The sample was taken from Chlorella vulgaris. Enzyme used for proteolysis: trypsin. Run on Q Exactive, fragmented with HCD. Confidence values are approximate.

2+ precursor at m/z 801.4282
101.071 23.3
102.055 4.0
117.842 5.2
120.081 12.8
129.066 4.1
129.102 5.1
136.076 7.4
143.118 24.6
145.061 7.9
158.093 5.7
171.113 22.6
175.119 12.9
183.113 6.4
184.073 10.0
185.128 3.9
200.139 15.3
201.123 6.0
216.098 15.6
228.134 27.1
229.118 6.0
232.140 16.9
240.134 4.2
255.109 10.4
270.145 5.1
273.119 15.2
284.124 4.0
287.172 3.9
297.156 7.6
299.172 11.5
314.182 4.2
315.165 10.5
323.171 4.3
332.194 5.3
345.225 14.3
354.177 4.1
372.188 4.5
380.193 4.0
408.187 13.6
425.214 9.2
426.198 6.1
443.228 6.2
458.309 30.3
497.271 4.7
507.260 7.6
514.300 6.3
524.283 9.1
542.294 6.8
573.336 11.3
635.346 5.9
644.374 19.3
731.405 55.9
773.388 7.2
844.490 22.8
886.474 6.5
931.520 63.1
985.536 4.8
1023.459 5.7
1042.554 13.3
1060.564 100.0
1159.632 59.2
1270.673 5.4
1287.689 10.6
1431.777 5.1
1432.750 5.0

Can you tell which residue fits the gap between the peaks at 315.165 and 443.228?
Observed 128.063, residue mass 128.059, matched to glutamine (Q).

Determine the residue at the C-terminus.
Arginine (R).

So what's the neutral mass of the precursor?
1600.842 Da [(m/z − 1.00728) × 2].

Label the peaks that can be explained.
y10 = 1060.564; y9 = 931.520; y11 = 1159.632; y7 = 731.405; y4 = 458.309; b3 = 228.134; a2 = 143.118; immonium Q = 101.071; y8 = 844.490; b2 = 171.113; y6 = 644.374; y2 = 232.140; internal-SQ = 216.098; a3 = 200.139; internal-GSQ = 273.119; y3 = 345.225; y10-H2O = 1042.554; y1 = 175.119; y5 = 573.336; y12 = 1287.689; b4 = 315.165; internal-GSQ-H2O = 255.109; b5-H2O = 425.214; b6-H2O = 524.283; internal-GS = 145.061; b4-H2O = 297.156; b6 = 542.294; internal-SL-H2O = 183.113; a6 = 514.300; b5 = 443.228; b5-NH3 = 426.198; internal-VE = 229.118; internal-SL = 201.123; y12-H2O^2+ = 635.346; y1-NH3 = 158.093; y12-NH3 = 1270.673; internal-GSQV = 372.188; immonium E = 102.055; a4 = 287.172

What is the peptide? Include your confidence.
* GLGSQVESLSADILGR (prob. 0.99)